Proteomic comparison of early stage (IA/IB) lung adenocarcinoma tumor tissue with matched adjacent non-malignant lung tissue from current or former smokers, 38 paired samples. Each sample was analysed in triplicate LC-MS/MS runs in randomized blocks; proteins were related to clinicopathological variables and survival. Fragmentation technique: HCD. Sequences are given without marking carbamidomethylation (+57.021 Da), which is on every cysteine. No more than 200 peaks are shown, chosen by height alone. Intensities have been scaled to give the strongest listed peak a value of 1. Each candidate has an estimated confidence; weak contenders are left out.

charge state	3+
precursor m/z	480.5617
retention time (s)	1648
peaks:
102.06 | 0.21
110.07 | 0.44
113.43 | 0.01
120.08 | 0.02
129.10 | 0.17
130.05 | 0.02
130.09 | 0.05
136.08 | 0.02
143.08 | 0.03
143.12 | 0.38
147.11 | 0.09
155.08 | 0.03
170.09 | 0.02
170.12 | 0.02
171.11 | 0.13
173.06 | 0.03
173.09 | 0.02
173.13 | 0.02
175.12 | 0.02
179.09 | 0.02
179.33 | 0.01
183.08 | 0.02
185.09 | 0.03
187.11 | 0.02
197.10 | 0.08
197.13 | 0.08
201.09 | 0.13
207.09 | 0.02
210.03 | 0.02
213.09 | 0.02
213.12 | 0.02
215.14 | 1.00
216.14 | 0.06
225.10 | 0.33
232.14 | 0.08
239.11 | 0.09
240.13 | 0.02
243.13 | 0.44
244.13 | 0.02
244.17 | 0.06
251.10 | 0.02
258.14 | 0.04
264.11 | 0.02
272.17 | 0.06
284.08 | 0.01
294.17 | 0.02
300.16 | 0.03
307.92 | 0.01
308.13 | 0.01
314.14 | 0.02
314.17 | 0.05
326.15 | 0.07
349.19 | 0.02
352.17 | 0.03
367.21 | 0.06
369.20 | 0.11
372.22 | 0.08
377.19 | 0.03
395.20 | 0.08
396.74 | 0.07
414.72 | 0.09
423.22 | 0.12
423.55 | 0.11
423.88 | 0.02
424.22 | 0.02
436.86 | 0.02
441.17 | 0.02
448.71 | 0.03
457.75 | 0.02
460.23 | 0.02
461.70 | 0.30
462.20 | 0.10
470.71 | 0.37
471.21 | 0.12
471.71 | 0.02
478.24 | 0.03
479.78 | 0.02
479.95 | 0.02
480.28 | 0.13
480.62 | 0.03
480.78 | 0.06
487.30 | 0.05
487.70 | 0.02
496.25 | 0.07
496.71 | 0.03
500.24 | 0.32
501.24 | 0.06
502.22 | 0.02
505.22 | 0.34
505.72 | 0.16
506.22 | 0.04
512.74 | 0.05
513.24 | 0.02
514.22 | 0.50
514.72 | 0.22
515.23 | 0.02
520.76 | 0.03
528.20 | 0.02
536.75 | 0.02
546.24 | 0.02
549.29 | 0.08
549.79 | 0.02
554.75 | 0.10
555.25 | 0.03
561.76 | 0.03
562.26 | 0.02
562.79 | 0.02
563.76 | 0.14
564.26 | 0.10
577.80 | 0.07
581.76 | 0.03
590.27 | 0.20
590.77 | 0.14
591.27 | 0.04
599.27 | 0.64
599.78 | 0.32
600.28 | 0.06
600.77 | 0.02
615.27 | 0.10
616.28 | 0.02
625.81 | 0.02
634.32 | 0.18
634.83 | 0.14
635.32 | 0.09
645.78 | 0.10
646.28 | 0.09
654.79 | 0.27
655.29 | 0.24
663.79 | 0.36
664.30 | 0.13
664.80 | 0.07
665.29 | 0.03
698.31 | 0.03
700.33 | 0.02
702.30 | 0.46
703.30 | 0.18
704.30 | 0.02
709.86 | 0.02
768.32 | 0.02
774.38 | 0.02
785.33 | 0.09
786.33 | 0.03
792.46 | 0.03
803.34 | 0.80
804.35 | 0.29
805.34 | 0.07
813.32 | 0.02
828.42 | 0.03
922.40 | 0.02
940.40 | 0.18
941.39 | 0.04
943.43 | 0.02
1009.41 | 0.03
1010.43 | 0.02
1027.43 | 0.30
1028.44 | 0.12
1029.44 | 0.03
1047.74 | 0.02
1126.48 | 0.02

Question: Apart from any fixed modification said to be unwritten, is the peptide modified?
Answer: No modifications to list.

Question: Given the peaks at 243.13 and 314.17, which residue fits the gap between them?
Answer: The gap amounts to 71.04; the matching residue is alanine (A) at residue mass 71.04.

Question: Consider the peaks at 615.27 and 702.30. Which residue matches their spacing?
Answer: The gap comes to 87.03. The residue that fits is serine (S), residue mass 87.03.

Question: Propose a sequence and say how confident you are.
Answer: LEAVSHTSDMHRG [99%]

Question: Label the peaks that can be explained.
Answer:
m/z 215.14: a2
m/z 803.34: y7
m/z 599.27: y11²⁺
m/z 514.22: y9²⁺
m/z 702.30: y6
m/z 243.13: b2
m/z 110.07: immonium H
m/z 143.12: AV-CO internal
m/z 470.71: y8²⁺
m/z 663.79: y12²⁺
m/z 505.22: y9-H2O²⁺
m/z 225.10: SH internal
m/z 599.78: y11²⁺ M+1
m/z 500.24: y4
m/z 461.70: y8-H2O²⁺
m/z 1027.43: y9
m/z 804.35: y7 M+1
m/z 654.79: y12-H2O²⁺
m/z 655.29: y12-H2O²⁺ M+1
m/z 514.72: y9²⁺ M+1
m/z 102.06: immonium E
m/z 590.27: y11-H2O²⁺
m/z 703.30: y6 M+1
m/z 940.40: y8
m/z 505.72: y9-H2O²⁺ M+1
m/z 563.76: y10²⁺
m/z 590.77: y11-H2O²⁺ M+1
m/z 201.09: EA internal
m/z 664.30: y12²⁺ M+1
m/z 171.11: AV internal
m/z 471.21: y8²⁺ M+1
m/z 1028.44: y9 M+1
m/z 369.20: y3
m/z 462.20: y8-H2O²⁺ M+1
m/z 615.27: y5
m/z 554.75: y10-H2O²⁺
m/z 564.26: y10²⁺ M+1
m/z 239.11: HT internal
m/z 785.33: y7-H2O
m/z 197.10: SH-CO internal
m/z 232.14: y2
m/z 395.20: AVSH internal
m/z 805.34: y7 M+2
m/z 664.80: y12²⁺ M+2
m/z 326.15: SHT internal
m/z 216.14: a2 M+1
m/z 600.28: y11²⁺ M+2
m/z 501.24: y4 M+1
m/z 314.17: b3
m/z 506.22: y9-H2O²⁺ M+2
m/z 591.27: y11-H2O²⁺ M+2
m/z 941.39: y8 M+1
m/z 258.14: AVS internal
m/z 786.33: y7-H2O M+1
m/z 1029.44: y9 M+2
m/z 300.16: EAV internal
m/z 352.17: y3-NH3
m/z 555.25: y10-H2O²⁺ M+1
m/z 665.29: y12²⁺ M+3
m/z 183.08: EA-H2O internal
m/z 187.11: VS internal
m/z 173.09: EA-CO internal
m/z 600.77: y11²⁺ M+3
m/z 515.23: y9²⁺ M+2
m/z 471.71: y8²⁺ M+2
m/z 922.40: y8-H2O
m/z 240.13: AVS-H2O internal
m/z 207.09: SH-H2O internal
m/z 616.28: y5 M+1
m/z 441.17: HTSD internal
m/z 308.13: y5²⁺